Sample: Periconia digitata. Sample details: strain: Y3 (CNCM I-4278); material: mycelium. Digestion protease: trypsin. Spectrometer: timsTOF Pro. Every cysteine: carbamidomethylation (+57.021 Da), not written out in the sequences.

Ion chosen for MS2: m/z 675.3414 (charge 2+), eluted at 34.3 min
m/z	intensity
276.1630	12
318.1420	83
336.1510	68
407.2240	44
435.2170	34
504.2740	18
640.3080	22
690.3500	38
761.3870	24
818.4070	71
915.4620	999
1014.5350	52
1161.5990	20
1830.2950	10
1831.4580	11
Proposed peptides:
#1 TSFVPGAWLDTR, 99%
Modifications: none; Chemical formula: C62H92N16O18; Calculated monoisotopic mass: 1348.6776 Da; Mass error: -6.9 ppm; Explained intensity: 97%; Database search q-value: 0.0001; Organism: Periconia digitata; Precursor neutral mass: 1348.668 Da
Fragment annotation:
  276.1630 y2
  318.1420 b3-H2O
  336.1510 b3
  407.2240 a4
  435.2170 b4
  504.2740 y4
  690.3500 y5
  761.3870 y6
  818.4070 y7
  915.4620 y8
  1014.5350 y9
  1161.5990 y10